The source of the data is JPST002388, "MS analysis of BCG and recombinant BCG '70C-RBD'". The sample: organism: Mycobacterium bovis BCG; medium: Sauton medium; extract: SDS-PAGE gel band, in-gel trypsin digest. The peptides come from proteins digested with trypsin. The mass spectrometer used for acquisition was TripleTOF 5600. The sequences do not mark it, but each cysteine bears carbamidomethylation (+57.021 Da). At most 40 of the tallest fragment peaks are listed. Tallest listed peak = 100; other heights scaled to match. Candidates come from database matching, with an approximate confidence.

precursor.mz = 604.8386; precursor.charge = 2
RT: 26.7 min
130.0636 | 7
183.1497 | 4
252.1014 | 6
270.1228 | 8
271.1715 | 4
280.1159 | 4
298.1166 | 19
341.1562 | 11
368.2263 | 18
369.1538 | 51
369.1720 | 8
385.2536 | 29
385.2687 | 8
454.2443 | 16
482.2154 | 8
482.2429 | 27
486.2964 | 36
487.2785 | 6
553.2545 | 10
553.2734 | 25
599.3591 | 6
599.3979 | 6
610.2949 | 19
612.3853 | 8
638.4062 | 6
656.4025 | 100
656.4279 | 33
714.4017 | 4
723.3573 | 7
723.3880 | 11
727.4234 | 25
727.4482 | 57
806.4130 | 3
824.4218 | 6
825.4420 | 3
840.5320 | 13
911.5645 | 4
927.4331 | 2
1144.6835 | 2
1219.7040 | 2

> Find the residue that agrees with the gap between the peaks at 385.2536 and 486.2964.
The gap equals 101.0428 and corresponds to threonine (T), which has a residue mass of 101.0477.

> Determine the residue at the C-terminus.
The residue is arginine (R).

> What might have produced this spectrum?
1. (pyro)-QWALAGLTPLR	high

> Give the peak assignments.
270.12 [a2] | 271.17 [y2-17] | 298.12 [b2] | 341.16 [a3] | 368.23 [y3-17] | 369.15 [b3] | 385.25 [y3] | 454.24 [a4] | 482.24 [b4] | 486.30 [y4] | 553.27 [b5] | 599.40 [y5] | 610.29 [b6] | 638.41 [y6-18] | 656.40 [y6] | 723.39 [b7] | 727.45 [y7] | 806.41 [b8-18] | 824.42 [b8] | 840.53 [y8] | 911.56 [y9]

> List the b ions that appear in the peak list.
b2, b3, b4, b5, b6, b7 and b8.

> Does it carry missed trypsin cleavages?
Count: 0.

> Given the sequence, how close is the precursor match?
That is an error of -7.2 ppm, since the calculated m/z is 604.8429.

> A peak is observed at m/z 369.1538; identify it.
m/z 369.1538 = b3; the first 3 residues (QWA), charge 1+.